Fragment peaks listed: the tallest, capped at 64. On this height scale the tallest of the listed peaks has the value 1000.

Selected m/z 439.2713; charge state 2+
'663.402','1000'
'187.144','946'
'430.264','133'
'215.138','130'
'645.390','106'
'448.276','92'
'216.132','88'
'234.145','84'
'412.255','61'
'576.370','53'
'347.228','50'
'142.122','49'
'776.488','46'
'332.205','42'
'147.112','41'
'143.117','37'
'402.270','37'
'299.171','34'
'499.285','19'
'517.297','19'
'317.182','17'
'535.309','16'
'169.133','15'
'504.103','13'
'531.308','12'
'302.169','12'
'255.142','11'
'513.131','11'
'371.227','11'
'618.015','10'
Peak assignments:
147.112 → y1 +K
234.145 → y2 +S
448.276 → y4 +LT
535.309 → y5 +S
663.402 → y6 +K
332.205 → y6^2+
776.488 → y7 +L
215.138 → b2 +TL
430.264 → b4 +KS
216.132 → y2-H2O
317.182 → y3-H2O
517.297 → y5-H2O
645.390 → y6-H2O
412.255 → b4-H2O
187.144 → a2
402.270 → a4
302.169 → internal SLT
Candidates, best first:
* TLKSLTSK (confidence 0.99)
Modifications: none; Formula: C38H72N10O13; Precursor error: +0.0 ppm; Cleavages seen: 6 of 7; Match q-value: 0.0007; Precursor neutral mass: 876.528 Da

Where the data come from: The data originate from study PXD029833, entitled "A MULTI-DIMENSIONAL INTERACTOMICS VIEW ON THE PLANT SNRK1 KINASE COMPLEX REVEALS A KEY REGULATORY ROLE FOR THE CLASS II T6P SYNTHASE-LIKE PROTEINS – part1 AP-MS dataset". Sample origin: Arabidopsis thaliana. Peptides were produced with trypsin as the protease.